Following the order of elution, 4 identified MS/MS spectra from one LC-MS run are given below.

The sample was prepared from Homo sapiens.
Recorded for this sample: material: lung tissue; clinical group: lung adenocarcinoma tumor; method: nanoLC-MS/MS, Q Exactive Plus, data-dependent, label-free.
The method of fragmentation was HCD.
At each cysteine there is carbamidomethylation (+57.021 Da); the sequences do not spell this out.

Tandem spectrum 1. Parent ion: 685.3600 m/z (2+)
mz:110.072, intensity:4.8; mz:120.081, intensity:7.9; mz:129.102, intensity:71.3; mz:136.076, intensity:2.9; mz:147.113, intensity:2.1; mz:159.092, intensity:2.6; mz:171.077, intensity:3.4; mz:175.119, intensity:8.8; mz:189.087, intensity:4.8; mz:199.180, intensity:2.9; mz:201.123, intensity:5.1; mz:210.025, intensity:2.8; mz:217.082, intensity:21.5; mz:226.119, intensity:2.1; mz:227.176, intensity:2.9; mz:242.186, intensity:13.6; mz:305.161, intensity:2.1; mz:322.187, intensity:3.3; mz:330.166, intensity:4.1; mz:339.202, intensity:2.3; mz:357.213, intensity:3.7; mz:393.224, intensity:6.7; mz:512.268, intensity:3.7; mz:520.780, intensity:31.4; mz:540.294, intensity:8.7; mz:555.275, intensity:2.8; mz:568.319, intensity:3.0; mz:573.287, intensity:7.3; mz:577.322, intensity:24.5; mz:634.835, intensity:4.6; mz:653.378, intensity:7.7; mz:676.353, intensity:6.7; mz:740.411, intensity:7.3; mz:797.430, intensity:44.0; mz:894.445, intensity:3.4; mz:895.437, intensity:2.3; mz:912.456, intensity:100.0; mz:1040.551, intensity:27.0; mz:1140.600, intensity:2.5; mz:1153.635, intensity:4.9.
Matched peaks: imm(F) at 120.081, y1 at 175.119, a2 at 189.087, int(SL) at 201.123, b2 at 217.082, int(LK) at 242.186, y2-NH3 at 305.161, y2 at 322.187, b3 at 330.166, int(DLK) at 357.213, y3 at 393.224, y9-NH3(2+) at 512.268, y9(2+) at 520.780, y4 at 540.294, b5-H2O at 555.275, y10-H2O(2+) at 568.319, b5 at 573.287, y10(2+) at 577.322, y11(2+) at 634.835, y5 at 653.378, p-H2O(2+) at 676.353, y6 at 740.411, y7 at 797.430, y8-H2O at 894.445, y8-NH3 at 895.437, y8 at 912.456, y9 at 1040.551, y10 at 1153.635
Match: TDLKN[+0.9840]GSLFAFR
Est. probability: 99%
Molecular formula: C62H96N16O19 | Monoisotopic mass: 1368.7038 Da | Precursor mass error: +1.2 ppm | Explained intensity: 78% | Source protein: Vitronectin (VTN, P04004) | Taxon: Homo sapiens | Stretches of unproven order: none

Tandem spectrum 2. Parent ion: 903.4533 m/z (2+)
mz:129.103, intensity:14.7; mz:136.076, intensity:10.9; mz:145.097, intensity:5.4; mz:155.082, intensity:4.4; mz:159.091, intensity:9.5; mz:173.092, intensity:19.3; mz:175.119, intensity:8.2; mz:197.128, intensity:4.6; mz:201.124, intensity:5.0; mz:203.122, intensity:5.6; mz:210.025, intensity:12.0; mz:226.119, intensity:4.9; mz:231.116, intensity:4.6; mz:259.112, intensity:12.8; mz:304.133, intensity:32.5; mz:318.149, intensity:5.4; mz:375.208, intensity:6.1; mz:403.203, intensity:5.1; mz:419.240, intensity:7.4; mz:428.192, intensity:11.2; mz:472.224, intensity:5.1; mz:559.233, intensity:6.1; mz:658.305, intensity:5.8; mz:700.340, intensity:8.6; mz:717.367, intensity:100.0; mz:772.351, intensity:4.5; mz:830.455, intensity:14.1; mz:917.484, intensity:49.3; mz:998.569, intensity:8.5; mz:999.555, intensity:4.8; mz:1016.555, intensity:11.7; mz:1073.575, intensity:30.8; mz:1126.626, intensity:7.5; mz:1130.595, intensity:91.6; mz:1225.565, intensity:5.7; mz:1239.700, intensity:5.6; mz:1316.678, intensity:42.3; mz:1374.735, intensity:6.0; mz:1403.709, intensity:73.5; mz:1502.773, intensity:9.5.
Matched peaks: a2 at 145.097, b2-H2O at 155.082, imm(W) at 159.091, b2 at 173.092, y1 at 175.119, int(SI) at 201.124, int(MV-CO) at 203.122, int(MV) at 231.116, b3 at 304.133, int(MVS) at 318.149, a4 at 375.208, b4 at 403.203, y3 at 419.240, b5-H2O at 472.224, b6-H2O at 658.305, y6-NH3 at 700.340, y6 at 717.367, b8-H2O at 772.351, y7 at 830.455, y8 at 917.484, y9 at 1016.555, y10 at 1073.575, y11 at 1130.595, y12 at 1316.678, y13 at 1403.709, y14 at 1502.773
Match: TAMVSWGGVSIPNSPFR
Est. probability: 99%
Molecular formula: C81H124N22O23S | Monoisotopic mass: 1804.8930 Da | Precursor mass error: -0.5 ppm | Explained intensity: 83% | Source protein: Filamin-A (FLNA, P21333) | Taxon: Homo sapiens | Stretches of unproven order: T1-A2, P12-S14, P15-F16

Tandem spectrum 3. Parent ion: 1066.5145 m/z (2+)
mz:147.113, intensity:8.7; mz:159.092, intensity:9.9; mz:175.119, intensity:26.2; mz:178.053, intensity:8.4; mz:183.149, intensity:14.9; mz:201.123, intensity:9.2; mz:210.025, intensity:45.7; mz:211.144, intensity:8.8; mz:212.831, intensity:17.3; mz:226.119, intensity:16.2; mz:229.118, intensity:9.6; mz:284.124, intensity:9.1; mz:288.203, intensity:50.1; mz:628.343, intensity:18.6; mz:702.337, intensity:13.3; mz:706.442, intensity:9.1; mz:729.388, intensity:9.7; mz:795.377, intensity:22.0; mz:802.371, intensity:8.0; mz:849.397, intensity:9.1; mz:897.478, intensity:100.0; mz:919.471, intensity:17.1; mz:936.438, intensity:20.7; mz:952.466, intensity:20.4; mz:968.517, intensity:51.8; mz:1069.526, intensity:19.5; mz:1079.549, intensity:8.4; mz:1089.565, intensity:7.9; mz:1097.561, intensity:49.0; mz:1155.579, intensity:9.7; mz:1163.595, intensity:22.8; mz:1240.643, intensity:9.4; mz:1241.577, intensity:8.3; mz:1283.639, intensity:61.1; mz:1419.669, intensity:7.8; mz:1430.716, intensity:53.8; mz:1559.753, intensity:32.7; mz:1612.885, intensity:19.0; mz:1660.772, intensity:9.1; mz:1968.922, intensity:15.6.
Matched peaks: imm(W) at 159.092, y1 at 175.119, int(DI-CO) at 201.123, int(GPA) at 226.119, int(DI) at 229.118, b3-H2O at 284.124, y2 at 288.203, y6 at 628.343, b7 at 702.337, y7 at 729.388, b8 at 849.397, y9 at 897.478, y10 at 968.517, y11-H2O at 1079.549, y11 at 1097.561, y12 at 1283.639, y13 at 1430.716, y14 at 1559.753
Match: SN[+0.9840]VSALEFWEAPATGPADIR
Est. probability: 99%
Molecular formula: C95H142N24O32 | Monoisotopic mass: 2131.0222 Da | Precursor mass error: -3.6 ppm | Explained intensity: 62% | Source protein: Matrix metalloproteinase-28 (MMP28, Q9H239) | Taxon: Homo sapiens | Stretches of unproven order: S1-L6, P12-A13, G15-D18

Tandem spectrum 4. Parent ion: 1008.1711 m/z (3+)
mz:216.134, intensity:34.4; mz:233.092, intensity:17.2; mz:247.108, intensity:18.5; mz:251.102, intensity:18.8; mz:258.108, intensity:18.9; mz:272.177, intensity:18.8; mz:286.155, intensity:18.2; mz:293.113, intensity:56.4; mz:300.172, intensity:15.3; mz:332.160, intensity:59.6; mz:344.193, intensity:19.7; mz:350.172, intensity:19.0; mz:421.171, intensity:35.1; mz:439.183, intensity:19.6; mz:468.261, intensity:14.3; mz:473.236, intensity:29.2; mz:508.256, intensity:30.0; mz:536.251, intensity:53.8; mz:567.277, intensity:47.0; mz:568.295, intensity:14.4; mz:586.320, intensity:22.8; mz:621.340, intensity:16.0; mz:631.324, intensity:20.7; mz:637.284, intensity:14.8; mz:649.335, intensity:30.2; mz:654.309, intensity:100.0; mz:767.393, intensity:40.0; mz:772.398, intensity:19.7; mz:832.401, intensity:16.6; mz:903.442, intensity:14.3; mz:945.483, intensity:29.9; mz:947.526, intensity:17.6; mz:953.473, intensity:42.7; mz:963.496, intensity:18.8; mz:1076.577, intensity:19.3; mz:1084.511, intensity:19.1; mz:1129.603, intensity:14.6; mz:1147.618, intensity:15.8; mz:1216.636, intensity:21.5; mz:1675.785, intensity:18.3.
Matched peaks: int(SK) at 216.134, b2-H2O at 233.092, b2 at 251.102, int(QE) at 258.108, int(WI-CO) at 272.177, int(VW) at 286.155, y2-H2O at 293.113, int(WI) at 300.172, b3-H2O at 332.160, int(SKQ) at 344.193, b3 at 350.172, y3-H2O at 421.171, y3 at 439.183, int(SKQE) at 473.236, a4 at 508.256, b4 at 536.251, y4 at 567.277, a5 at 621.340, b5-H2O at 631.324, y5-NH3 at 637.284, b5 at 649.335, y5 at 654.309, y6 at 767.393, b8-H2O at 832.401, b9-H2O at 945.483, y7 at 953.473, b9 at 963.496, b10 at 1076.577, y8 at 1084.511, b11-H2O at 1129.603, b11 at 1147.618, b12-H2O at 1216.636, y13 at 1675.785
Match: YSVWIGGSILASLSTFQQMWISKQEY
Est. probability: 99%
Molecular formula: C141H208N32O40S | Monoisotopic mass: 3021.4946 Da | Precursor mass error: -1.0 ppm | Explained intensity: 89% | Stretches of unproven order: Y1-S2, G6-I9, S12-L13, S14-Q18, Q24-Y26